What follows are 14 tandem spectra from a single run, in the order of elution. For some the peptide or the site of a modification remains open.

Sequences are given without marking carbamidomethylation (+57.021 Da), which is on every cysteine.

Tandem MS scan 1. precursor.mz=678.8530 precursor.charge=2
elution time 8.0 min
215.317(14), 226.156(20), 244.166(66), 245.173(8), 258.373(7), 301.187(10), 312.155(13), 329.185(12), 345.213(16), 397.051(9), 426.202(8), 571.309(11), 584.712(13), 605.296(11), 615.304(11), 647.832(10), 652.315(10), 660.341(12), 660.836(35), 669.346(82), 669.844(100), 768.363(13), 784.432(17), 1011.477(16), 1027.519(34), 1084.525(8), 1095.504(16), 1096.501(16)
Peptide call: QK[Lactyl]NEGRPETPK via the M+1 peak (prob. 0.90)
Elemental formula: C56H94N18O21
Protein: Nipped-B-like protein (NIPBL, Q6KC79)
Marked peaks:
215.317(14) <unknown>, 226.156(20) <y2-H2O>, 244.166(66) <y2>, 245.173(8) <unknown>, 258.373(7) <unknown>, 301.187(10) <a2>, 312.155(13) <b2-NH3>, 329.185(12) <b2>, 345.213(16) <y3>, 397.051(9) <unknown>, 426.202(8) <b3-NH3>, 571.309(11) <y5>, 584.712(13) <unknown>, 605.296(11) <b10++>, 615.304(11) <unknown>, 647.832(10) <unknown>, 652.315(10) <unknown>, 660.341(12) <unknown>, 660.836(35) <unknown>, 669.346(82) <parent-H2O++>, 669.844(100) <parent-NH3++>, 768.363(13) <b6-NH3>, 784.432(17) <y7>, 1011.477(16) <b8>, 1027.519(34) <y9>, 1084.525(8) <unknown>, 1095.504(16) <b9-NH3>, 1096.501(16) <b9-NH3 isotope>

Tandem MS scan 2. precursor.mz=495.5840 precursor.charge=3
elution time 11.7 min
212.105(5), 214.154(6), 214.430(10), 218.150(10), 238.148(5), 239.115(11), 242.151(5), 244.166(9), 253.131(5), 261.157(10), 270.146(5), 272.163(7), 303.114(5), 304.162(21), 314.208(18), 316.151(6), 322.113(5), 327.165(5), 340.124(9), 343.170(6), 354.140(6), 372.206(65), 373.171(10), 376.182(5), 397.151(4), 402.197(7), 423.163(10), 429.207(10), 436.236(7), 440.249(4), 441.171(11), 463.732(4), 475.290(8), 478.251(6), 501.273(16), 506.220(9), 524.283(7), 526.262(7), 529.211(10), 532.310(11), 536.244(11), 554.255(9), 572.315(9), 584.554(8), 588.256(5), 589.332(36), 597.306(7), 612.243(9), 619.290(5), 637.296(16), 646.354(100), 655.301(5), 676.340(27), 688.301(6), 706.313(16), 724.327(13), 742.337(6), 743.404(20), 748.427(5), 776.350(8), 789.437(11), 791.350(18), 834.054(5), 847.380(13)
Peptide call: SDHTLTSPGGGGK[Lactyl]AK (prob. 0.75)
Marked peaks:
212.105(5) <internal PGG>, 214.154(6) <unknown>, 214.430(10) <unknown>, 218.150(10) <y2>, 238.148(5) <y4++>, 239.115(11) <internal HT>, 242.151(5) <unknown>, 244.166(9) <internal K[Lactyl]A-CO>, 253.131(5) <unknown>, 261.157(10) <unknown>, 270.146(5) <unknown>, 272.163(7) <internal K[Lactyl]A>, 303.114(5) <unknown>, 304.162(21) <unknown>, 314.208(18) <unknown>, 316.151(6) <unknown>, 322.113(5) <b3-H2O>, 327.165(5) <unknown>, 340.124(9) <b3>, 343.170(6) <unknown>, 354.140(6) <internal DHT>, 372.206(65) <y8++>, 373.171(10) <unknown>, 376.182(5) <unknown>, 397.151(4) <unknown>, 402.197(7) <unknown>, 423.163(10) <b4-H2O>, 429.207(10) <unknown>, 436.236(7) <unknown>, 440.249(4) <unknown>, 441.171(11) <b4>, 463.732(4) <unknown>, 475.290(8) <y4>, 478.251(6) <unknown>, 501.273(16) <unknown>, 506.220(9) <unknown>, 524.283(7) <unknown>, 526.262(7) <a5>, 529.211(10) <unknown>, 532.310(11) <y5>, 536.244(11) <b5-H2O>, 554.255(9) <b5>, 572.315(9) <unknown>, 584.554(8) <unknown>, 588.256(5) <unknown>, 589.332(36) <y6>, 597.306(7) <unknown>, 612.243(9) <unknown>, 619.290(5) <unknown>, 637.296(16) <b6-H2O>, 646.354(100) <y7>, 655.301(5) <b6>, 676.340(27) <unknown>, 688.301(6) <unknown>, 706.313(16) <unknown>, 724.327(13) <b7-H2O>, 742.337(6) <b7>, 743.404(20) <y8>, 748.427(5) <unknown>, 776.350(8) <unknown>, 789.437(11) <unknown>, 791.350(18) <unknown>, 834.054(5) <unknown>, 847.380(13) <unknown>

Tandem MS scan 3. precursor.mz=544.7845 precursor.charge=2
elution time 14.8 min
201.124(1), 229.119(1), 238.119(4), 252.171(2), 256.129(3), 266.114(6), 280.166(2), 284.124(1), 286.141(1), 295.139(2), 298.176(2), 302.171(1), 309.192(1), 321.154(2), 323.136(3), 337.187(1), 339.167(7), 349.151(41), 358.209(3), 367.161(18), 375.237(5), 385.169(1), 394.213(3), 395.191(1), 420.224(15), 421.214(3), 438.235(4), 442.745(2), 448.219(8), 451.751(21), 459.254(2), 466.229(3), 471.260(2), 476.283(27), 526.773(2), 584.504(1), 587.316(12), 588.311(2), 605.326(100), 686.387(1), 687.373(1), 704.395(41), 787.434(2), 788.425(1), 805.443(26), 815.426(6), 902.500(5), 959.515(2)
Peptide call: EGPTVETK[Lactyl]R (prob. 0.90)
Elemental formula: C45H77N13O18
Protein: Uncharacterized protein KIAA1143 (KIAA1143, Q96AT1)
Marked peaks:
201.124(1) <internal TV>, 229.119(1) <internal VE>, 238.119(4) <unknown>, 252.171(2) <unknown>, 256.129(3) <a3>, 266.114(6) <b3-H2O>, 280.166(2) <internal PTV-H2O>, 284.124(1) <b3>, 286.141(1) <unknown>, 295.139(2) <unknown>, 298.176(2) <internal PTV>, 302.171(1) <internal TK[Lactyl]>, 309.192(1) <unknown>, 321.154(2) <unknown>, 323.136(3) <unknown>, 337.187(1) <unknown>, 339.167(7) <unknown>, 349.151(41) <unknown>, 358.209(3) <y2-NH3>, 367.161(18) <b4-H2O>, 375.237(5) <y2>, 385.169(1) <b4>, 394.213(3) <unknown>, 395.191(1) <unknown>, 420.224(15) <unknown>, 421.214(3) <unknown>, 438.235(4) <unknown>, 442.745(2) <y7-H2O++>, 448.219(8) <unknown>, 451.751(21) <y7++>, 459.254(2) <y3-NH3>, 466.229(3) <b5-H2O>, 471.260(2) <y8-H2O++>, 476.283(27) <y3>, 526.773(2) <unknown>, 584.504(1) <unknown>, 587.316(12) <y4-H2O>, 588.311(2) <unknown>, 605.326(100) <y4>, 686.387(1) <y5-H2O>, 687.373(1) <y5-NH3>, 704.395(41) <y5>, 787.434(2) <y6-H2O>, 788.425(1) <unknown>, 805.443(26) <y6>, 815.426(6) <unknown>, 902.500(5) <y7>, 959.515(2) <y8>

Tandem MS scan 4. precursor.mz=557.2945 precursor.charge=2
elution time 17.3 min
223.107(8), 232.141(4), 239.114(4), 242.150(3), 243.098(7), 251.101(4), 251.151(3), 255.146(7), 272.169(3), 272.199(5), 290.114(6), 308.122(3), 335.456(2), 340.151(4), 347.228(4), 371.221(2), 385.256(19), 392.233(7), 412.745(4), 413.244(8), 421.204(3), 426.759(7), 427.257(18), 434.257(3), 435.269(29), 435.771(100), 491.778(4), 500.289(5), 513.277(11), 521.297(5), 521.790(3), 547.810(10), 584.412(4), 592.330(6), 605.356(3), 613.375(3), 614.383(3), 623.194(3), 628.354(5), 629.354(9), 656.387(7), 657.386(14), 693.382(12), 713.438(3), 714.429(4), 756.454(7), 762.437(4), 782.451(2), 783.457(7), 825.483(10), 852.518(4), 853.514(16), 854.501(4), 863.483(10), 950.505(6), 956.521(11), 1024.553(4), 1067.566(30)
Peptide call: YSGLTASSK[Lactyl]K (prob. 0.40)
Marked peaks:
223.107(8) <a2>, 232.141(4) <unknown>, 239.114(4) <unknown>, 242.150(3) <unknown>, 243.098(7) <unknown>, 251.101(4) <b2>, 251.151(3) <unknown>, 255.146(7) <unknown>, 272.169(3) <unknown>, 272.199(5) <unknown>, 290.114(6) <b3-H2O>, 308.122(3) <b3>, 335.456(2) <unknown>, 340.151(4) <unknown>, 347.228(4) <y2>, 371.221(2) <unknown>, 385.256(19) <unknown>, 392.233(7) <unknown>, 412.745(4) <unknown>, 413.244(8) <unknown>, 421.204(3) <b4>, 426.759(7) <unknown>, 427.257(18) <unknown>, 434.257(3) <y3>, 435.269(29) <unknown>, 435.771(100) <unknown>, 491.778(4) <unknown>, 500.289(5) <unknown>, 513.277(11) <unknown>, 521.297(5) <y4>, 521.790(3) <unknown>, 547.810(10) <unknown>, 584.412(4) <unknown>, 592.330(6) <y5>, 605.356(3) <unknown>, 613.375(3) <unknown>, 614.383(3) <unknown>, 623.194(3) <unknown>, 628.354(5) <unknown>, 629.354(9) <unknown>, 656.387(7) <unknown>, 657.386(14) <unknown>, 693.382(12) <y6>, 713.438(3) <unknown>, 714.429(4) <unknown>, 756.454(7) <unknown>, 762.437(4) <unknown>, 782.451(2) <unknown>, 783.457(7) <unknown>, 825.483(10) <unknown>, 852.518(4) <unknown>, 853.514(16) <unknown>, 854.501(4) <unknown>, 863.483(10) <y8>, 950.505(6) <y9>, 956.521(11) <unknown>, 1024.553(4) <unknown>, 1067.566(30) <unknown>

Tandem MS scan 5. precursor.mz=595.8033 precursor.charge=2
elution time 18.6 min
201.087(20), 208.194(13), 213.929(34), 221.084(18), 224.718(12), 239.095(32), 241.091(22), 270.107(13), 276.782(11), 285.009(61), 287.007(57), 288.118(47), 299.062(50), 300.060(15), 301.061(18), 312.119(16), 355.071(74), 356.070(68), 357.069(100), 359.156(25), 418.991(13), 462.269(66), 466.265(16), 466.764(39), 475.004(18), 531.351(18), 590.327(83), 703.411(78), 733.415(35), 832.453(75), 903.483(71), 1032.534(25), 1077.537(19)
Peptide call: SAEAELQSK[Lactyl]R (prob. 0.75)
Marked peaks:
201.087(20) <unknown>, 208.194(13) <unknown>, 213.929(34) <unknown>, 221.084(18) <unknown>, 224.718(12) <unknown>, 239.095(32) <unknown>, 241.091(22) <unknown>, 270.107(13) <b3-H2O>, 276.782(11) <unknown>, 285.009(61) <unknown>, 287.007(57) <unknown>, 288.118(47) <b3>, 299.062(50) <unknown>, 300.060(15) <unknown>, 301.061(18) <unknown>, 312.119(16) <unknown>, 355.071(74) <unknown>, 356.070(68) <unknown>, 357.069(100) <unknown>, 359.156(25) <b4>, 418.991(13) <unknown>, 462.269(66) <y3>, 466.265(16) <unknown>, 466.764(39) <unknown>, 475.004(18) <unknown>, 531.351(18) <unknown>, 590.327(83) <y4>, 703.411(78) <y5>, 733.415(35) <unknown>, 832.453(75) <y6>, 903.483(71) <y7>, 1032.534(25) <y8>, 1077.537(19) <unknown>

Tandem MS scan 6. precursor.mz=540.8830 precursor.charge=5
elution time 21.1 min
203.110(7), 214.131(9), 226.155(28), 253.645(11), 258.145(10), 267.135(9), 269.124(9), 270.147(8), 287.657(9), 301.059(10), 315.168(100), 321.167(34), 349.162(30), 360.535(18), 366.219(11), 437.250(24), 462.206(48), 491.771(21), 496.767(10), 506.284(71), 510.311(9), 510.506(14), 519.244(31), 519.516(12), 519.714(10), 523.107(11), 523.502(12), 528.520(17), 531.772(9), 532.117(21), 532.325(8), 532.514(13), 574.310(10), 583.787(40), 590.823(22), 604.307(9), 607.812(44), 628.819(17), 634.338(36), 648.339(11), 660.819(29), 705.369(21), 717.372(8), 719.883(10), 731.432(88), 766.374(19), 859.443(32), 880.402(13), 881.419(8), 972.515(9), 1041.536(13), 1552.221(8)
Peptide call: GGK[Lactyl]M[Oxidation]PGGPKPGGGPGLSTPGGHPKPPHR (prob. 0.35)
Marked peaks:
203.110(7) <unknown>, 214.131(9) <unknown>, 226.155(28) <internal PK>, 253.645(11) <y4++>, 258.145(10) <internal GK[Lactyl]>, 267.135(9) <unknown>, 269.124(9) <internal PGGG>, 270.147(8) <unknown>, 287.657(9) <unknown>, 301.059(10) <unknown>, 315.168(100) <b3>, 321.167(34) <unknown>, 349.162(30) <internal PGGH>, 360.535(18) <y10+++>, 366.219(11) <y6++>, 437.250(24) <internal PGGPK>, 462.206(48) <b4>, 491.771(21) <y9++>, 496.767(10) <unknown>, 506.284(71) <y4>, 510.311(9) <unknown>, 510.506(14) <unknown>, 519.244(31) <unknown>, 519.516(12) <unknown>, 519.714(10) <unknown>, 523.107(11) <unknown>, 523.502(12) <unknown>, 528.520(17) <unknown>, 531.772(9) <unknown>, 532.117(21) <unknown>, 532.325(8) <unknown>, 532.514(13) <unknown>, 574.310(10) <internal PGGHPK>, 583.787(40) <b13++>, 590.823(22) <y11++>, 604.307(9) <unknown>, 607.812(44) <unknown>, 628.819(17) <unknown>, 634.338(36) <y12++>, 648.339(11) <unknown>, 660.819(29) <b15++>, 705.369(21) <unknown>, 717.372(8) <b16++>, 719.883(10) <unknown>, 731.432(88) <y6>, 766.374(19) <unknown>, 859.443(32) <unknown>, 880.402(13) <unknown>, 881.419(8) <b9-NH3>, 972.515(9) <unknown>, 1041.536(13) <unknown>, 1552.221(8) <unknown>

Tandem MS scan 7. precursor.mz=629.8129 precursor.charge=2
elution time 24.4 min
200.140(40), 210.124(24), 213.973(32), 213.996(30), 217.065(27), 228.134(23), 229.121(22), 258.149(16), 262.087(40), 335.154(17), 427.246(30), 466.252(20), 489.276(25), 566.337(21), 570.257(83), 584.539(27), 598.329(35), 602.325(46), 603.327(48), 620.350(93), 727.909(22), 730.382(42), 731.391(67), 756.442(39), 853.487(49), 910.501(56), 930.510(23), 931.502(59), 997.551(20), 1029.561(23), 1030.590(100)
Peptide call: M[Oxidation]NSGPPGLGGK[Lactyl]R (prob. 0.35)
Marked peaks:
200.140(40) <unknown>, 210.124(24) <unknown>, 213.973(32) <unknown>, 213.996(30) <unknown>, 217.065(27) <unknown>, 228.134(23) <internal GLG>, 229.121(22) <unknown>, 258.149(16) <unknown>, 262.087(40) <b2>, 335.154(17) <unknown>, 427.246(30) <y8++>, 466.252(20) <unknown>, 489.276(25) <y4>, 566.337(21) <unknown>, 570.257(83) <unknown>, 584.539(27) <unknown>, 598.329(35) <unknown>, 602.325(46) <unknown>, 603.327(48) <unknown>, 620.350(93) <unknown>, 727.909(22) <unknown>, 730.382(42) <unknown>, 731.391(67) <unknown>, 756.442(39) <y7>, 853.487(49) <y8>, 910.501(56) <y9>, 930.510(23) <unknown>, 931.502(59) <unknown>, 997.551(20) <y10>, 1029.561(23) <unknown>, 1030.590(100) <unknown>

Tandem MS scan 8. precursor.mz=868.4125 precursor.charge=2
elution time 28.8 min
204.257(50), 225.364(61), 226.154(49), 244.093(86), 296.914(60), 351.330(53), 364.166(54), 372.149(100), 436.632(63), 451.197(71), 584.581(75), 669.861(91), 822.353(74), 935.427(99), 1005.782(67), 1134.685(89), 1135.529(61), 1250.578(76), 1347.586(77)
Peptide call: GGEQIN[Deamidated]K[Lactyl]IQQDSGCK via the M+1 peak (prob. 0.45) or GGEQINK[Lactyl]IQQDSGCK via the M+2 peak (prob. 0.45)
Protein: Far upstream element-binding protein 2 (KHSRP, Q92945)
Marked peaks under the best match:
204.257(50) <unknown>, 225.364(61) <unknown>, 226.154(49) <unknown>, 244.093(86) <b3>, 296.914(60) <unknown>, 351.330(53) <unknown>, 364.166(54) <y3>, 372.149(100) <b4>, 436.632(63) <unknown>, 451.197(71) <y4>, 584.581(75) <unknown>, 669.861(91) <unknown>, 822.353(74) <y7>, 935.427(99) <y8>, 1005.782(67) <unknown>, 1134.685(89) <unknown>, 1135.529(61) <y9>, 1250.578(76) <y10>, 1347.586(77) <unknown>

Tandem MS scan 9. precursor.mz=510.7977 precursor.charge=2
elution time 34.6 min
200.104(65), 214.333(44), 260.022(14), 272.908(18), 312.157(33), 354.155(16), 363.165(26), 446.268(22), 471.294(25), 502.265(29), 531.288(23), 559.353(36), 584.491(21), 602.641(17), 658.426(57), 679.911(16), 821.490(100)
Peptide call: AQYVLAK[Lactyl]R (prob. 0.90)
Elemental formula: C46H77N13O13
Protein: THUMP domain-containing protein 1 (THUMPD1, Q9NXG2)
Marked peaks:
200.104(65) <b2>, 214.333(44) <unknown>, 260.022(14) <unknown>, 272.908(18) <unknown>, 312.157(33) <unknown>, 354.155(16) <unknown>, 363.165(26) <b3>, 446.268(22) <y3>, 471.294(25) <unknown>, 502.265(29) <unknown>, 531.288(23) <unknown>, 559.353(36) <y4>, 584.491(21) <unknown>, 602.641(17) <unknown>, 658.426(57) <y5>, 679.911(16) <unknown>, 821.490(100) <y6>

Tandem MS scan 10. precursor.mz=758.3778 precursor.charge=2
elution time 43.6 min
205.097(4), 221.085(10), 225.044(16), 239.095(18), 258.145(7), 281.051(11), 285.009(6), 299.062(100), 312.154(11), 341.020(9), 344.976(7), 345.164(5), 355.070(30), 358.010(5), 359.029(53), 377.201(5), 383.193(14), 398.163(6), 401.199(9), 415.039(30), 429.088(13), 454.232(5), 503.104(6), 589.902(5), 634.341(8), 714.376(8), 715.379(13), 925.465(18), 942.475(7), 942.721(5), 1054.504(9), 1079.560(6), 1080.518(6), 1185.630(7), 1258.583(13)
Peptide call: SAVGFEYQGK[Lactyl]TEK (prob. 0.40)
Marked peaks:
205.097(4) <unknown>, 221.085(10) <unknown>, 225.044(16) <unknown>, 239.095(18) <unknown>, 258.145(7) <b3>, 281.051(11) <unknown>, 285.009(6) <unknown>, 299.062(100) <unknown>, 312.154(11) <unknown>, 341.020(9) <unknown>, 344.976(7) <unknown>, 345.164(5) <unknown>, 355.070(30) <unknown>, 358.010(5) <unknown>, 359.029(53) <unknown>, 377.201(5) <y3>, 383.193(14) <unknown>, 398.163(6) <unknown>, 401.199(9) <unknown>, 415.039(30) <unknown>, 429.088(13) <unknown>, 454.232(5) <y7-H2O++>, 503.104(6) <unknown>, 589.902(5) <unknown>, 634.341(8) <y5>, 714.376(8) <unknown>, 715.379(13) <unknown>, 925.465(18) <y7>, 942.475(7) <unknown>, 942.721(5) <unknown>, 1054.504(9) <y8>, 1079.560(6) <unknown>, 1080.518(6) <unknown>, 1185.630(7) <unknown>, 1258.583(13) <y10>

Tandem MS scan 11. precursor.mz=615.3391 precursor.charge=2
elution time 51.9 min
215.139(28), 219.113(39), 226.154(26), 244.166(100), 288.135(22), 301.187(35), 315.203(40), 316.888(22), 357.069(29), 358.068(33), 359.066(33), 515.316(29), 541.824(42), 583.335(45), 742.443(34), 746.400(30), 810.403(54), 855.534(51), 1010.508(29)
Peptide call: M[Oxidation]PEINIK[Lactyl]APK via the M+1 peak (prob. 0.90)
Elemental formula: C54H93N13O17S
Protein: Neuroblast differentiation-associated protein AHNAK (AHNAK, Q09666)
Marked peaks:
215.139(28) <unknown>, 219.113(39) <unknown>, 226.154(26) <y2-H2O>, 244.166(100) <y2>, 288.135(22) <unknown>, 301.187(35) <unknown>, 315.203(40) <y3>, 316.888(22) <unknown>, 357.069(29) <unknown>, 358.068(33) <unknown>, 359.066(33) <unknown>, 515.316(29) <y4>, 541.824(42) <unknown>, 583.335(45) <unknown>, 742.443(34) <y6>, 746.400(30) <unknown>, 810.403(54) <unknown>, 855.534(51) <y7>, 1010.508(29) <unknown>

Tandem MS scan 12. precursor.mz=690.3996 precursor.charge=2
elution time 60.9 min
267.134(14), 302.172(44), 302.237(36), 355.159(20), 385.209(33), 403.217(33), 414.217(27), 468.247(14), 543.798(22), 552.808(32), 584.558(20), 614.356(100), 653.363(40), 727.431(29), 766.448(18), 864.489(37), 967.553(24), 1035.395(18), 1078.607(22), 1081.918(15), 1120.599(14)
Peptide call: TK[Lactyl]TIHLPEQLK (prob. 0.75)
Marked peaks:
267.134(14) <unknown>, 302.172(44) <b2>, 302.237(36) <unknown>, 355.159(20) <internal PEQ>, 385.209(33) <b3-H2O>, 403.217(33) <b3>, 414.217(27) <unknown>, 468.247(14) <internal LPEQ>, 543.798(22) <unknown>, 552.808(32) <unknown>, 584.558(20) <unknown>, 614.356(100) <y5>, 653.363(40) <b5>, 727.431(29) <y6>, 766.448(18) <b6>, 864.489(37) <y7>, 967.553(24) <unknown>, 1035.395(18) <unknown>, 1078.607(22) <y9>, 1081.918(15) <unknown>, 1120.599(14) <b9>

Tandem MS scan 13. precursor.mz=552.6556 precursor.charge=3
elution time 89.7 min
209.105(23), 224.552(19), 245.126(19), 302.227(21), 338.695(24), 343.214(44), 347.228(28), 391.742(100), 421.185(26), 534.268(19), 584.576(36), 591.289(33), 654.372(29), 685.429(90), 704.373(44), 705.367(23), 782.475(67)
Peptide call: GLPDAHLGLPPGLAK[Lactyl]K (prob. 0.35) or GLPDAHLGLPPGLAKK[Lactyl] (prob. 0.05)
Marked peaks under the best match:
209.105(23) <internal AH>, 224.552(19) <unknown>, 245.126(19) <unknown>, 302.227(21) <unknown>, 338.695(24) <unknown>, 343.214(44) <y6++>, 347.228(28) <y2>, 391.742(100) <y7++>, 421.185(26) <internal PDAH>, 534.268(19) <internal PDAHL>, 584.576(36) <unknown>, 591.289(33) <b6>, 654.372(29) <unknown>, 685.429(90) <y6>, 704.373(44) <b7>, 705.367(23) <unknown>, 782.475(67) <y7>

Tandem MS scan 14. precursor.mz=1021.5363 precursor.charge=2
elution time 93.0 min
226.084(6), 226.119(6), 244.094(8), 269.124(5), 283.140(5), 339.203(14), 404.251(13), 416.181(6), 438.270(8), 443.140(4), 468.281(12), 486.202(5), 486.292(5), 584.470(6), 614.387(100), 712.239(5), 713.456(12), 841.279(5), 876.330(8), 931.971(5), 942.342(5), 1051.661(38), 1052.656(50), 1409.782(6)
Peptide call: ATNESEDEIPQLVPIGK[Lactyl]K via the M+2 peak (prob. 0.40)
Marked peaks:
226.084(6) <internal NE-H2O>, 226.119(6) <internal PQ>, 244.094(8) <internal NE>, 269.124(5) <b3-H2O>, 283.140(5) <unknown>, 339.203(14) <internal IPQ>, 404.251(13) <y3>, 416.181(6) <b4>, 438.270(8) <unknown>, 443.140(4) <unknown>, 468.281(12) <internal PIGK[Lactyl]>, 486.202(5) <unknown>, 486.292(5) <unknown>, 584.470(6) <unknown>, 614.387(100) <y5>, 712.239(5) <unknown>, 713.456(12) <y6>, 841.279(5) <unknown>, 876.330(8) <b8>, 931.971(5) <unknown>, 942.342(5) <unknown>, 1051.661(38) <y9>, 1052.656(50) <y9 isotope>, 1409.782(6) <unknown>

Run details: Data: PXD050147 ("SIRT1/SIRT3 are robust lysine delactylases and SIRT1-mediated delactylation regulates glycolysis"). This one is from Homo sapiens. Protease: trypsin. Fragmentation: HCD; instrument: Q Exactive HF.